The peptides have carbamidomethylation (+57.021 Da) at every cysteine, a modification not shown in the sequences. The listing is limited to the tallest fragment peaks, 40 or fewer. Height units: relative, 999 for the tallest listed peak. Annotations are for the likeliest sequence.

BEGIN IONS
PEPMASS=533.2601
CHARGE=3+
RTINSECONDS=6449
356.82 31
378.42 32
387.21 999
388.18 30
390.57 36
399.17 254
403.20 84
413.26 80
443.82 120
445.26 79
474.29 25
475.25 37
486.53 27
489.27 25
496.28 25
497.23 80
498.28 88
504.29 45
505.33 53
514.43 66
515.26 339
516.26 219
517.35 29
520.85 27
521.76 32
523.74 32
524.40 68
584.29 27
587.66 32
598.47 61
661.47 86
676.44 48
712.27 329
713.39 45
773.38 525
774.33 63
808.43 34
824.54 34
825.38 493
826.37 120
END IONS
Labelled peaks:
mz,ion
403.20,y4
516.26,y5 +L
676.44,y6 +C
773.38,y7 +P
387.21,y7++
443.82,y8++ +I
661.47,y11++ +FCQ
584.29,b4
825.38,b6 +QI
413.26,b6++
498.28,y5-H2O
712.27,b5 or b12++
517.35,y5 M+1
774.33,y7 M+1
826.37,b6 M+1
Leading candidate: IYFCQIPCLNGGR
Reliability: 99%
Could also be: none found
PTMs: only the fixed ones | Calculated mass: 1596.7541 Da | Explained intensity: 68% | Bonds covered: 7 of 12 | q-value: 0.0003 | Neutral mass: 1596.758 Da | Residues the ladder does not order: I1-Y2, F3-C4, N10-R13

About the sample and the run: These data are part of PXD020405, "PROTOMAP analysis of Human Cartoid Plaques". Source species: Homo sapiens. Experimental condition: material: carotid atherosclerotic plaque tissue; clinical group: carotid atherosclerosis; method: SDS-PAGE in-gel tryptic digest, label-free LC-MS/MS; fraction: gel band 1. Protease: trypsin. Which fragmentation method? CID. Low-resolution MS/MS; allow 0.5 m/z on fragment masses.